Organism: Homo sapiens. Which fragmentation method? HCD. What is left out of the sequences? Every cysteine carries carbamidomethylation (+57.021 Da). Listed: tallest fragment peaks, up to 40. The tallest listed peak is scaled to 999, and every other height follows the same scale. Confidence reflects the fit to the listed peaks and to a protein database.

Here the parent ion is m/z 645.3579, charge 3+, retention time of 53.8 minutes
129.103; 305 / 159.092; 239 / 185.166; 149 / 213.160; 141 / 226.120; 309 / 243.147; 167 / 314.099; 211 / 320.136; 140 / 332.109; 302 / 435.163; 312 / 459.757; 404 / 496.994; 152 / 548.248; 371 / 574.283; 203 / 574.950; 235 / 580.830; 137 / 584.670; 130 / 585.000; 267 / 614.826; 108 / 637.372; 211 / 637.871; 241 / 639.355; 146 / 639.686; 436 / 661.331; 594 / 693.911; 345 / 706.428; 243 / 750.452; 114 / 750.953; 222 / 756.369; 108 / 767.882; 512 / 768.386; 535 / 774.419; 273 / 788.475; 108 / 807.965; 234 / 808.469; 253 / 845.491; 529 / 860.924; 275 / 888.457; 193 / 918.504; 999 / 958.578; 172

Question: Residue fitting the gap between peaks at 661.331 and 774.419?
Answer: gap=113.088; residue=leucine or isoleucine (L/I); residue mass=113.084

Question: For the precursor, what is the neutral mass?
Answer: Evaluating 3 × (m/z − 1.00728) gives 1933.052 Da.

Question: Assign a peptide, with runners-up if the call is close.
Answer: (pyro)-QAHDLLINKPDGTFLLR 0.99

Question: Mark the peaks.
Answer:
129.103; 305 none / 159.092; 239 none / 185.166; 149 none / 213.160; 141 none / 226.120; 309 none / 243.147; 167 int. NK / 314.099; 211 none / 320.136; 140 b_3 / 332.109; 302 none / 435.163; 312 b_4 / 459.757; 404 y_8++ / 496.994; 152 none / 548.248; 371 b_5 / 574.283; 203 none / 574.950; 235 none / 580.830; 137 y_10++ / 584.670; 130 y_15+++ / 585.000; 267 y_15+++ M+1 / 614.826; 108 b_11++ / 637.372; 211 y_11++ / 637.871; 241 y_11++ M+1 / 639.355; 146 p-H2O+++ / 639.686; 436 p-NH3+++ / 661.331; 594 b_6 / 693.911; 345 y_12++ / 706.428; 243 y_6 / 750.452; 114 y_13++ / 750.953; 222 none / 756.369; 108 none / 767.882; 512 none / 768.386; 535 none / 774.419; 273 b_7 / 788.475; 108 none / 807.965; 234 y_14++ / 808.469; 253 y_14++ M+1 / 845.491; 529 none / 860.924; 275 none / 888.457; 193 b_8 / 918.504; 999 y_8 / 958.578; 172 none